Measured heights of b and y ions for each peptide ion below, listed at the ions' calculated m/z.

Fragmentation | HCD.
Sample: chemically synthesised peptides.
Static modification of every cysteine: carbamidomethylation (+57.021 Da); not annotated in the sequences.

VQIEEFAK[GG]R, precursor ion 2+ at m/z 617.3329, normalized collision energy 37
> 175.119	310 [y1]
> 228.134	890 [b2]
> 341.218	60 [b3]
> 417.257	100 [y2]
> 470.261	10 [b4]
> 488.294	210 [y3]
> 635.362	450 [y4]
> 764.405	470 [y5]
> 893.448	810 [y6]
> 1006.532	1000 [y7]
> 1134.590	30 [y8]

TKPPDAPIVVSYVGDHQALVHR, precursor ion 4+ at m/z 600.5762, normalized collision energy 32
> 175.119	140 [y1]
> 230.150	120 [b2]
> 305.663	30 [b6++]
> 312.178	80 [y2]
> 327.203	20 [b3]
> 354.190	240 [b7++]
> 410.732	30 [b8++]
> 411.246	120 [y3]
> 430.746	160 [y7++]
> 460.266	30 [b9++]
> 488.260	60 [y8++]
> 494.260	20 [y13+++]
> 516.770	260 [y9++]
> 524.330	50 [y4]
> 566.305	370 [y10++]
> 595.367	160 [y5]
> 610.320	190 [b6]
> 647.836	320 [y11++]
> 691.352	1000 [y12++]
> 707.372	40 [b7]
> 723.426	100 [y6]
> 724.052	280 [y20+++]
> 740.886	540 [y13++]
> 790.421	310 [y14++]
> 820.456	320 [b8]
> 846.963	50 [y15++]
> 860.485	110 [y7]
> 895.489	40 [y16++]
> 919.525	240 [b9]
> 938.484	30 [b18++]
> 988.521	20 [y18++]
> 1032.533	170 [y9]
> 1037.047	20 [y19++]
> 1131.602	60 [y10]
> 1381.697	20 [y12]

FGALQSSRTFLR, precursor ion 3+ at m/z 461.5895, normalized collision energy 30
> 175.119	40 [y1]
> 205.097	120 [b2]
> 276.134	40 [b3]
> 433.746	50 [y7++]
> 497.775	160 [y8++]
> 536.319	10 [y4]
> 554.317	180 [y9++]
> 589.836	350 [y10++]
> 618.346	1000 [y11++]

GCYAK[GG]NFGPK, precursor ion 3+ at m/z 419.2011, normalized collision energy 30
> 147.113	210 [y1]
> 218.059	1000 [b2]
> 224.631	40 [y4++]
> 244.166	490 [y2]
> 301.187	990 [y3]
> 381.123	230 [b3]
> 402.722	170 [y6++]
> 438.240	330 [y7++]
> 448.255	650 [y4]
> 452.160	100 [b4]
> 519.772	370 [y8++]
> 562.298	910 [y5]
> 599.787	30 [y9++]
> 694.298	70 [b5]
> 804.436	460 [y6]
> 875.473	380 [y7]

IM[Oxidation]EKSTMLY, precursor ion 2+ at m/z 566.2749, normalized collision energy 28
> 182.081	1000 [y1]
> 261.127	140 [b2]
> 295.165	470 [y2]
> 353.676	20 [b6++]
> 390.169	70 [b3]
> 426.206	20 [y3]
> 509.733	10 [y8++]
> 518.264	40 [b4]
> 605.296	40 [b5]
> 706.344	130 [b6]
> 742.380	40 [y6]
> 837.384	1000 [b7]
> 871.423	240 [y7]
> 950.469	390 [b8]
> 1018.458	160 [y8]

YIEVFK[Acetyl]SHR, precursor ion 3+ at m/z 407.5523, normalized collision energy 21
> 175.119	40 [y1]
> 277.155	140 [b2]
> 285.161	20 [y4++]
> 312.178	30 [y2]
> 358.696	190 [y5++]
> 399.210	130 [y3]
> 406.197	30 [b3]
> 408.230	190 [y6++]
> 455.239	10 [b7++]
> 472.751	1000 [y7++]
> 505.266	10 [b4]
> 529.293	350 [y8++]
> 569.315	80 [y4]
> 716.384	160 [y5]
> 815.452	30 [y6]

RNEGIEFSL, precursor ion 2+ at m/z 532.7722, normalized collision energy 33
> 132.102	240 [y1]
> 219.134	340 [y2]
> 229.111	10 [b4++]
> 271.151	10 [b2]
> 350.175	10 [b6++]
> 366.202	30 [y3]
> 400.194	40 [b3]
> 457.215	100 [b4]
> 467.225	20 [b8++]
> 570.299	260 [b5]
> 699.342	1000 [b6]
> 846.410	330 [b7]
> 933.442	140 [b8]